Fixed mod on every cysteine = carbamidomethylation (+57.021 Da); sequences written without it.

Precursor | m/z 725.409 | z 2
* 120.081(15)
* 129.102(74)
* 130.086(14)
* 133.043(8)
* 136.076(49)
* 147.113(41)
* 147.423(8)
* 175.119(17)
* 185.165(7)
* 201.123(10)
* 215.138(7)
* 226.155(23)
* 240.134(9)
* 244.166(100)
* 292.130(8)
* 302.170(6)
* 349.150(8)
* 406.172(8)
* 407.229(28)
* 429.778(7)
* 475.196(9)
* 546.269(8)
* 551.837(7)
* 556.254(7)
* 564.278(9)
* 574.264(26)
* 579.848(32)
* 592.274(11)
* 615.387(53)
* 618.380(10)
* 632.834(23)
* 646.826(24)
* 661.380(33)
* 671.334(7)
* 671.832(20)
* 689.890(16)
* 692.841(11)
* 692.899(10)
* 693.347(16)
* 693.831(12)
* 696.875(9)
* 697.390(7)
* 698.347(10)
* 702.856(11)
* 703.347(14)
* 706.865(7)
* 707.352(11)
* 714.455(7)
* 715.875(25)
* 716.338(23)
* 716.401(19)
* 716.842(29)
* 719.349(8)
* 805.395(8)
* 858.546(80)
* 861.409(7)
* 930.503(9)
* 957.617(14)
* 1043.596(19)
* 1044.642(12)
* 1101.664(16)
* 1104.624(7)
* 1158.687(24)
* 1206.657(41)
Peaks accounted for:
147.113 → y1 +K
244.166 → y2 +P
407.229 → y3 +Y
858.546 → y7
429.778 → y7++
957.617 → y8 +V
1044.642 → y9 +S
1101.664 → y10 +G
1158.687 → y11 +G
579.848 → y11++
661.380 → y12++ +Y
689.890 → y13++ +G
292.130 → b3 +AGY
349.150 → b4 +G
406.172 → b5 +G
592.274 → b7 +SV
930.503 → b10 +PKI
1043.596 → b11 +I
1206.657 → b12 +Y
129.102 → y1-H2O
130.086 → y1-NH3
226.155 → y2-H2O
475.196 → b6-H2O
574.264 → b7-H2O
564.278 → a7
716.401 → precursor-H2O++
615.387 → int PKIIY
136.076 → imm Y
What it could be:
1) AGYGGSVPKIIYPK	0.99
Modifications: none
Calculated mass: 1448.8028 Da
Share of listed intensity explained: 65%
Neutral mass: 1448.803 Da
Order taken from the database: P8-I10

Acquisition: Conditions of this sample: run type: standard. Fragmentation mode: HCD. Origin: chemical peptide synthesis.